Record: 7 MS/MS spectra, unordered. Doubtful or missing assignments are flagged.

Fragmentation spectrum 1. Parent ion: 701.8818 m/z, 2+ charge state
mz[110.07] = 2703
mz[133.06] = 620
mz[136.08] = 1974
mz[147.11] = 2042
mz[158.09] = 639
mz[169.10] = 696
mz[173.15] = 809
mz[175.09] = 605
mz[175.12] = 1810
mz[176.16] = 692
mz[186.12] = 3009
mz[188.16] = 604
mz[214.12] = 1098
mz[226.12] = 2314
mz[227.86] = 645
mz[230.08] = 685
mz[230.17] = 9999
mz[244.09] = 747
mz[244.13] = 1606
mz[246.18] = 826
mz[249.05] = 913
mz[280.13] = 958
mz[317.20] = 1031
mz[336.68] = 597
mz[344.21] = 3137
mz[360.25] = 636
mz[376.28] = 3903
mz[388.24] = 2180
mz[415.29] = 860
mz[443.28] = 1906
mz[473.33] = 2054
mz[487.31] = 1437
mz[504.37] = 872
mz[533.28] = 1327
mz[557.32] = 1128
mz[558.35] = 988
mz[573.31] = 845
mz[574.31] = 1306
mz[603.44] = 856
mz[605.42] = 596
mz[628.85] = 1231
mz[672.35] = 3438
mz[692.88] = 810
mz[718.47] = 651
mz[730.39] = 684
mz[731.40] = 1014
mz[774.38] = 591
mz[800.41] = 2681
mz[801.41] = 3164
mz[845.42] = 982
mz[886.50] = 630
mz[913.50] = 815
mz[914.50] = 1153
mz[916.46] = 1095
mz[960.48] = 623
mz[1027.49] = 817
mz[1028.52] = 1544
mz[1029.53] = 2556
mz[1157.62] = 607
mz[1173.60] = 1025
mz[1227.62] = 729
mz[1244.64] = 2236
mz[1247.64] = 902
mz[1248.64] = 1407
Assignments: y1 +K(tmt) (376.28); y5 (774.38); y6 +A (845.42); y7 +A (916.46); b1 +(tmt)-S (317.20); b2 +A (388.24); b3 +V (487.31); b4 +A (558.35); b9 (1027.49); a2 (360.25); parent-H2O 2+ (692.88); whole tag (230.17)
Proposed peptide: (tmt)-SAVAAEDGD(-h2o)K(tmt) (40%); else (tmt)-SAVAAED(-h2o)GDK(tmt) (40%); else (tmt)-SAVAAE(-h2o)DGDK(tmt) (5%)
Too few site-determining ions to place the modification firmly.
From protein: EG:100G10.7 protein (Spg7, O76867)

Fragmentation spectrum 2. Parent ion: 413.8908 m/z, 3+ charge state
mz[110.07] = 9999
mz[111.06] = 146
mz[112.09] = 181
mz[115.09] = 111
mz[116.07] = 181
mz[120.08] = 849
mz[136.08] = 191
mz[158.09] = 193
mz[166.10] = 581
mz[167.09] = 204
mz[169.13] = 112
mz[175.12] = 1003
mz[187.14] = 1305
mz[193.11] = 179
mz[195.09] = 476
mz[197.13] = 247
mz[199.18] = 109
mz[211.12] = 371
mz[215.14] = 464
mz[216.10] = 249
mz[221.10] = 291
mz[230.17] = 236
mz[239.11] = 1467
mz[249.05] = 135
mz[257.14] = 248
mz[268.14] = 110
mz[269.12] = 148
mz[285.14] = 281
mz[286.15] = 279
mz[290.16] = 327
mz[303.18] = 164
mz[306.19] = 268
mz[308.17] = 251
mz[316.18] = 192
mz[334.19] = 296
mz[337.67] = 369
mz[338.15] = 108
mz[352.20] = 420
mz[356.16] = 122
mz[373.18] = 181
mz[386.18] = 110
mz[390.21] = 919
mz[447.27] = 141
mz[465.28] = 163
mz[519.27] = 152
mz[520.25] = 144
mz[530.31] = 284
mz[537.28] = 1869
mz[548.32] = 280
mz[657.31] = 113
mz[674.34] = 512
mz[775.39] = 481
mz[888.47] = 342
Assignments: y1 +R (175.12); y2 +Q (303.18); y3 +S (390.21); y4 +F (537.28); y5 +H (674.34); y5 2+ (337.67); y6 +T (775.39); y7 +L (888.47); b2 +HT (239.11); b3 +I (352.20); b4 +L (465.28); y1-NH3 (158.09); y2-NH3 (286.15); y3-NH3 (373.18); y4-H2O (519.27); y4-NH3 (520.25); y5-NH3 (657.31); b2-H2O (221.10); b2-H2O 2+ (111.06); b3-H2O (334.19); b4-H2O (447.27); b5-H2O (548.32); a2 (211.12); internal-TI-CO (187.14); internal-TI-H2O (197.13); internal-TI (215.14); internal-SQ (216.10); internal-HF-CO (257.14); internal-HF (285.14); internal-THF (386.18); imm. H (110.07); imm. R-NH3 (112.09); imm. F (120.08)
Proposed peptide: HTILTHFSQR (99%)
Bond coverage: 8 of 9 | From protein: Ribonuclease Z, mitochondrial (RNaseZ, Q8MKW7) | Order not fixed by the main ion series: H1-T2

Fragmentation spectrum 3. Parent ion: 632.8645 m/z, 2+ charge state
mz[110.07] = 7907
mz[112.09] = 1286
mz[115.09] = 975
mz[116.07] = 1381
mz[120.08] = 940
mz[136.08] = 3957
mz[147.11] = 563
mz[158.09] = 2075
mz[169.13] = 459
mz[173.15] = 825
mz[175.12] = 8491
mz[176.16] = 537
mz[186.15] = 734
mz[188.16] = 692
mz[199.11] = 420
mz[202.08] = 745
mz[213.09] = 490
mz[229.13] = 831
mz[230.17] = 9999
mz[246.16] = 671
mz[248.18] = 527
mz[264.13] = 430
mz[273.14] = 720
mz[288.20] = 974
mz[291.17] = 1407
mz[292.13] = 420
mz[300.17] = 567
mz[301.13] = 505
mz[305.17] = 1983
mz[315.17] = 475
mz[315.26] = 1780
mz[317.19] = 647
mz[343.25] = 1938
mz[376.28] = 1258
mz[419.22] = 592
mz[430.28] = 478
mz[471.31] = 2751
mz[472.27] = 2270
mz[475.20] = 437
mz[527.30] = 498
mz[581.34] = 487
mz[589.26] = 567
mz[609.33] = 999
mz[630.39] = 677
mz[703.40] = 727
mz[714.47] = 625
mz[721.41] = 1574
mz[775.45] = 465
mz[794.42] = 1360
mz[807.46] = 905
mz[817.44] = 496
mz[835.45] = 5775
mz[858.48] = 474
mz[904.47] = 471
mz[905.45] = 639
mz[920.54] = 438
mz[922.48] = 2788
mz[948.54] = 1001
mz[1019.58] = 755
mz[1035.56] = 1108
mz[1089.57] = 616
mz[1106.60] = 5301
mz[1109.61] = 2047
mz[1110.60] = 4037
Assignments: y1 +R (175.12); y2 +A (246.16); y3 +A (317.19); y4 +I (430.28); y7 +YSN (794.42); y8 +Q (922.48); b1 +(tmt)-I (343.25); b2 +Q (471.31); b4 +YS (721.41); b5 +N (835.45); b6 +I (948.54); b7 +A (1019.58); y1-NH3 (158.09); y2-NH3 (229.13); y3-NH3 (300.17); y5-NH3 (527.30); y8-H2O (904.47); y8-NH3 (905.45); b4-H2O (703.40); b5-H2O (817.44); a1 (315.26); a5 (807.46); a6 (920.54); internal-SN (202.08); internal-QY-CO (264.13); internal-QY (292.13); internal-SNI (315.17); imm. R-NH3 (112.09); imm. Y (136.08); whole tag (230.17)
Proposed peptide: (tmt)-IQYSNIAAR (99%)
Bond coverage: 7 of 8 | Peptide ends: one end was not made by the enzyme | Order not fixed by the main ion series: Y3-S4

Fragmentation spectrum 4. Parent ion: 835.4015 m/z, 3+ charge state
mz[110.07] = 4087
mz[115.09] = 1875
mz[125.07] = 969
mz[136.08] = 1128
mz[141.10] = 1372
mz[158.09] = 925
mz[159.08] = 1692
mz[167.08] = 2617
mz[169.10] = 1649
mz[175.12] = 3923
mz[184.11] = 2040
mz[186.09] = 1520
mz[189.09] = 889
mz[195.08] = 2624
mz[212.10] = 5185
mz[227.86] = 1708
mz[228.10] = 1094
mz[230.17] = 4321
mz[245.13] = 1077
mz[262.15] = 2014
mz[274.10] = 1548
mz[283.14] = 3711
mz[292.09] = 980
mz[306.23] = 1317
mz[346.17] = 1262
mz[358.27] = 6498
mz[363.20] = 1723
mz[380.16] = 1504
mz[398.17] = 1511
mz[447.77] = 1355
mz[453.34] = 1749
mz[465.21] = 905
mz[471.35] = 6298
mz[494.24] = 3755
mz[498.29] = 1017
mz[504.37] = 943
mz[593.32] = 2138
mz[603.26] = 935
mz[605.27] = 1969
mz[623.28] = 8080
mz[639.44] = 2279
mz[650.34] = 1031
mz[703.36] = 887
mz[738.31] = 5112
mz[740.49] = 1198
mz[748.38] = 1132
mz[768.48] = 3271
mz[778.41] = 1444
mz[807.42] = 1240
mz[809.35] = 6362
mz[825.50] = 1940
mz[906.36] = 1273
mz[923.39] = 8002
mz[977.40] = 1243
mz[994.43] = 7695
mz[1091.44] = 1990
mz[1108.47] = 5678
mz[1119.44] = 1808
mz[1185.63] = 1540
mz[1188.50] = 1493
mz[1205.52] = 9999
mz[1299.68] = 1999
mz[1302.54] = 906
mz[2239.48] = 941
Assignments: y1 +R (175.12); y2 +S (262.15); y3 +T (363.20); y4 +M (494.24); y5 +E (623.28); y6 +D (738.31); y7 +A (809.35); y8 +N (923.39); y9 +A (994.43); y10 +N (1108.47); y11 +P (1205.52); y11 2+ (603.26); b1 +(tmt)-K (358.27); b2 +L (471.35); b4 +PA (639.44); b5 +E (768.48); b6 +G (825.50); b10 (1185.63); b10 2+ (593.32); b11 +N (1299.68); b11 2+ (650.34); y1-NH3 (158.09); y2-NH3 (245.13); y3-NH3 (346.17); y5-H2O (605.27); y8-NH3 (906.36); y9-NH3 (977.40); y10-NH3 (1091.44); y11-NH3 (1188.50); y12-NH3 (1302.54); b2-H2O (453.34); b7-H2O 2+ (447.77); b8-H2O 2+ (498.29); a5 (740.49); internal-PA-CO (141.10); internal-TG (159.08); internal-PA (169.10); internal-NP-CO (184.11); internal-NA (186.09); internal-ST (189.09); internal-NP (212.10); internal-EGS (274.10); internal-PNA (283.14); whole tag (230.17)
Proposed peptide: (tmt)-KLPAEGSTGDNPNANADEMTSR (90%); else K(tmt)LPAEGSTGDNPNANADEMTSR (5%)
Too few site-determining ions to place the modification firmly.
Bond coverage: 17 of 21 | Order not fixed by the main ion series: P3-A4, S7-D10

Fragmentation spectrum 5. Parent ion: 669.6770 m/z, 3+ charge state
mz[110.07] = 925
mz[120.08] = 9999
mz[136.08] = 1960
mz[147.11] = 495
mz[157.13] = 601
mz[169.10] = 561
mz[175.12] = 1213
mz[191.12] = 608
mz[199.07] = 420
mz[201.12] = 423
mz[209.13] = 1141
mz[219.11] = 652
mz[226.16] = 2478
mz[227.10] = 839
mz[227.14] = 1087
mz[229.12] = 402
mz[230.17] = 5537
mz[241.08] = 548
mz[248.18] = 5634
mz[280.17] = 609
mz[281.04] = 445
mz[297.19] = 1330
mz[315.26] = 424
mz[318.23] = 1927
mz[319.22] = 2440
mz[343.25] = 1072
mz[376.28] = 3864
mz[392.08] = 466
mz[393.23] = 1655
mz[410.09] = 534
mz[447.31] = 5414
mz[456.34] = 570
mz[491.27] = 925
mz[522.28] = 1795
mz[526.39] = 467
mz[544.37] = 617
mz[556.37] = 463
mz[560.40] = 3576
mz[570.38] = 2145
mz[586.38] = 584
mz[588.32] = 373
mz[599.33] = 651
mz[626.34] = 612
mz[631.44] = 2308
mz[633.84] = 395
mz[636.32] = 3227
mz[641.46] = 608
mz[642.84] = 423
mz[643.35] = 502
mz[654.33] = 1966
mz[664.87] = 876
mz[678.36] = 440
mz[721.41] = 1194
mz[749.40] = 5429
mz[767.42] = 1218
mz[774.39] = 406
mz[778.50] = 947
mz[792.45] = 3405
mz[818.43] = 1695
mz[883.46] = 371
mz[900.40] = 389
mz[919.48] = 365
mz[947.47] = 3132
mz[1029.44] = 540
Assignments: y1 +K(tmt) (376.28); y2 +A (447.31); y3 +L (560.40); y4 +A (631.44); y5 +F (778.50); b1 +(tmt)-Y (393.23); b2 +E (522.28); b3 +N (636.32); b4 +I (749.40); b5 +C(triox) (900.40); b6 +E (1029.44); a4 (721.41); internal-AF-CO (191.12); internal-AF (219.11); internal-C(triox)E (281.04); internal-C(triox)EE-H2O (392.08); internal-C(triox)EE (410.09); imm. F (120.08); imm. Y (136.08); whole tag (230.17)
Proposed peptide: (tmt)-YENIC(triox)EEAFALAK(tmt) (90%)
Bond coverage: 11 of 12 | From protein: 2-oxoglutarate dehydrogenase, mitochondrial (Ogdh1, A8JNU6) | Order not fixed by the main ion series: E7-A8

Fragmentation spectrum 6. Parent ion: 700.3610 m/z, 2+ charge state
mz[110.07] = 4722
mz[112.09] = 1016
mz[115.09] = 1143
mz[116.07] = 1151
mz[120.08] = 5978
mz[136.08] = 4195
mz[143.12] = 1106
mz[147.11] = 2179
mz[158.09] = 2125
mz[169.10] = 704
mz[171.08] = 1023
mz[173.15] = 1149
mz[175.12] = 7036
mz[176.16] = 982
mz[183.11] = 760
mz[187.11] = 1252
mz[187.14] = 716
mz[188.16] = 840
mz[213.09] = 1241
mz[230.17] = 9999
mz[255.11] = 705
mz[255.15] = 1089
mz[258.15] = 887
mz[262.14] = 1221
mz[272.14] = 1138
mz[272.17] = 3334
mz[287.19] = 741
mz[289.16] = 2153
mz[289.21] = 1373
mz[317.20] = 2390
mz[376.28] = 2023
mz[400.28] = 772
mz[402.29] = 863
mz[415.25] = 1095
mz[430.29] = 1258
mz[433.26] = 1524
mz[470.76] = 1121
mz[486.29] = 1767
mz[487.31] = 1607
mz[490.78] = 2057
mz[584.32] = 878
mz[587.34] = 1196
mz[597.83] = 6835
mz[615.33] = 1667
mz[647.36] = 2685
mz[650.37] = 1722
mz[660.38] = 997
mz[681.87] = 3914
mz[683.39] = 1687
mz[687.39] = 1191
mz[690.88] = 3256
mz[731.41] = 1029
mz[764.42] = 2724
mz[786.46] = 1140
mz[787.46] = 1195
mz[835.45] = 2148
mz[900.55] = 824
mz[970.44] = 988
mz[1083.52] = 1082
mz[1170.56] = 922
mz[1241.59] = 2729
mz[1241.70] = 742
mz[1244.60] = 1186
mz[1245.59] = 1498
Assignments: y1 +R (175.12); y2 +N (289.16); y8 (970.44); y9 +I (1083.52); b1 +(tmt)-S (317.20); b2 +I (430.29); b3 +G (487.31); b4 +Y (650.37); b5 +N (764.42); b6 +A (835.45); y1-NH3 (158.09); y2-NH3 (272.14); a1 (289.21); a2 (402.29); imm. R-NH3 (112.09); imm. F (120.08); imm. Y (136.08); whole tag (230.17)
Proposed peptide: (tmt)-SIGYNAFQ(deam)NR (98%)
Bond coverage: 8 of 9 | Order not fixed by the main ion series: F7-Q8

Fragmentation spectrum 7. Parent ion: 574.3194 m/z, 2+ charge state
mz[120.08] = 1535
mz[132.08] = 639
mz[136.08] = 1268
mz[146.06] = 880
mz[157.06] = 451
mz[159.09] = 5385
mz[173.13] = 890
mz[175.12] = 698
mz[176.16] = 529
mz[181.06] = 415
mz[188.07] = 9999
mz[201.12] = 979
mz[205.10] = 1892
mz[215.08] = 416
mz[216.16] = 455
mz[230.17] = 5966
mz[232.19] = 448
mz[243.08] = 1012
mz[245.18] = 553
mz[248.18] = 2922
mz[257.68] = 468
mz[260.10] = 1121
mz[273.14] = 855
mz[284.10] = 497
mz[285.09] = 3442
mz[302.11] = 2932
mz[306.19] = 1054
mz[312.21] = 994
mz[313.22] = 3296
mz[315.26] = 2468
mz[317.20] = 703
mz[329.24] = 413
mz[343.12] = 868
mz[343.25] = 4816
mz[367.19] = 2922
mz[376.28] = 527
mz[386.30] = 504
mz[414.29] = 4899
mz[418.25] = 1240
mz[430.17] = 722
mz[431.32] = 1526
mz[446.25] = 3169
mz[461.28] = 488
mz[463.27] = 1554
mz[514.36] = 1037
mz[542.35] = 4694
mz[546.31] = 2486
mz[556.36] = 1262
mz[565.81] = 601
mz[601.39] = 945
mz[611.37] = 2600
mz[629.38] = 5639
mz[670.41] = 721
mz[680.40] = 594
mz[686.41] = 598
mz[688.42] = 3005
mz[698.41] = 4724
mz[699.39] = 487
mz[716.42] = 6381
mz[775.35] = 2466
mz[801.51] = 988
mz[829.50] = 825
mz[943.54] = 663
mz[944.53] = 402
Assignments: y1 +W (205.10); b1 +(tmt)-I (343.25); b2 +A (414.29); b3 +Q (542.35); b4 +S (629.38); b5 +S (716.42); b6 +I (829.50); b7 +N (943.54); y2-NH3 (302.11); b4-H2O (611.37); b5-H2O (698.41); b5-NH3 (699.39); a1 (315.26); a2 (386.30); a3 (514.36); a4 (601.39); a5 (688.42); a6 (801.51); parent-NH3 2+ (565.81); internal-SI-CO (173.13); internal-SI (201.12); imm. W (159.09); whole tag (230.17)
Proposed peptide: (tmt)-IAQSSINW (99%)
Bond coverage: 7 of 7 | From protein: ATP synthase subunit d, mitochondrial (ATPsynD, Q24251) | Peptide ends: one end was not made by the enzyme | Order not fixed by the main ion series: none

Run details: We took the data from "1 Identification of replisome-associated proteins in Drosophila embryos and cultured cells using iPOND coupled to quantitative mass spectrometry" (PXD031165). The sample originates from Drosophila melanogaster. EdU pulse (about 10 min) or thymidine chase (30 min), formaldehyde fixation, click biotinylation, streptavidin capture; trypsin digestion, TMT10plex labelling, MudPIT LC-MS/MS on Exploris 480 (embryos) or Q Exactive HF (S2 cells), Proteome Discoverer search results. Conditions of this sample: extract: iPOND streptavidin pull-down of EdU-labelled nascent chromatin; multiplexed conditions: EdU pulse and thymidine chase replicates. The proteins underwent trypsin digestion. Fragmentation = HCD.